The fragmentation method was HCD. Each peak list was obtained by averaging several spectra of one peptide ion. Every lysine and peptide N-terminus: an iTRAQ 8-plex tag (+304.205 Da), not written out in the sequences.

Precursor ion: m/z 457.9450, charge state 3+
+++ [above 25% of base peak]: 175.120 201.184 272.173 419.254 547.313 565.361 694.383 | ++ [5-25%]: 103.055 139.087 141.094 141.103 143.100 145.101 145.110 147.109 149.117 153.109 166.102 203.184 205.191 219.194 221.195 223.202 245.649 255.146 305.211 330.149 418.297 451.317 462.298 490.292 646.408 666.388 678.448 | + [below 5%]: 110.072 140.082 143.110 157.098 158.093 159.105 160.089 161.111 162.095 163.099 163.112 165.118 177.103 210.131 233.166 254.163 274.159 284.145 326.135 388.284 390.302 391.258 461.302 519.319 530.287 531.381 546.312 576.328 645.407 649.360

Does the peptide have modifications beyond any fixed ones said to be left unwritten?
No, none to report.

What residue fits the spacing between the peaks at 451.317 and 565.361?
The residue matching the gap of 114.044 is asparagine (N), residue mass 114.043.

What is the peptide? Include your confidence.
NAGFINK - confident, 99%

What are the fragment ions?
451.317 = y1 +K, 565.361 = y2 +N, 678.448 = y3 +I, 419.254 = b1 +N, 490.292 = b2 +A, 547.313 = b3 +G, 694.383 = b4 +F, 530.287 = b3-NH3, 391.258 = a1, 462.298 = a2, 519.319 = a3, 666.388 = a4, 305.211 = tag ion

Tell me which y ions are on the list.
y1, y2 and y3.

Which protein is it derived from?
Methionine--tRNA ligase (metG, P00959), residues 397 to 403.

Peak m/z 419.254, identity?
The signal at m/z 419.254 corresponds to b1, namely the first residue (N), charge 1+.

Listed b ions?
b1, b2, b3 and b4.